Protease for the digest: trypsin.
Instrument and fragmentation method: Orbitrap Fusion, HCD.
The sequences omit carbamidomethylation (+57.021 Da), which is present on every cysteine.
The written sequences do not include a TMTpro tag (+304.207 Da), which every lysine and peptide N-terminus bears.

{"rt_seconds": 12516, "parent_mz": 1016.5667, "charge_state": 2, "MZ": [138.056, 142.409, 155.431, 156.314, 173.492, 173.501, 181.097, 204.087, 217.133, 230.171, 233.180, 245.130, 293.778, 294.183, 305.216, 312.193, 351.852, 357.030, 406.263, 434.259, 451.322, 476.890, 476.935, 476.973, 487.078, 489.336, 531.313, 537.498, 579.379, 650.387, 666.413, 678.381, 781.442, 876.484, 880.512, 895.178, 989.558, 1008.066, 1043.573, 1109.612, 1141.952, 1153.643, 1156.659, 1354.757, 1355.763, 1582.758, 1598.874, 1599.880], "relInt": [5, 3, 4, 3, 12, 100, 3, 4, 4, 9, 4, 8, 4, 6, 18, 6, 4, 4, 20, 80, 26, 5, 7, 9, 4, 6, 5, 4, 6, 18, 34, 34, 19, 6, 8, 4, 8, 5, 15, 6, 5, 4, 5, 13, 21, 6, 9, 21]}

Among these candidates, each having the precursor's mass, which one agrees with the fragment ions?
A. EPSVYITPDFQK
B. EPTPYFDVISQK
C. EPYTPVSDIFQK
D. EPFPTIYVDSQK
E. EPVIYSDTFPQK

D fits best.

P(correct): 99%
Peak annotations:
| m/z | ion |
|---|---|
| 217.133 | internal PF-CO |
| 245.130 | internal PF |
| 294.183 | internal PTI-H2O |
| 305.216 | tag ion |
| 312.193 | internal PTI |
| 406.263 | a1 |
| 434.259 | b1 |
| 451.322 | y1 |
| 531.313 | b2 |
| 579.379 | y2 |
| 650.387 | a3 |
| 666.413 | y3 |
| 678.381 | b3 |
| 781.442 | y4 |
| 876.484 | b5 |
| 880.512 | y5 |
| 989.558 | b6 |
| 1008.066 | parent-NH3 2+ |
| 1043.573 | y6 |
| 1156.659 | y7 |
| 1354.757 | y9 |
| 1355.763 | y9 isotope |
| 1598.874 | y11 |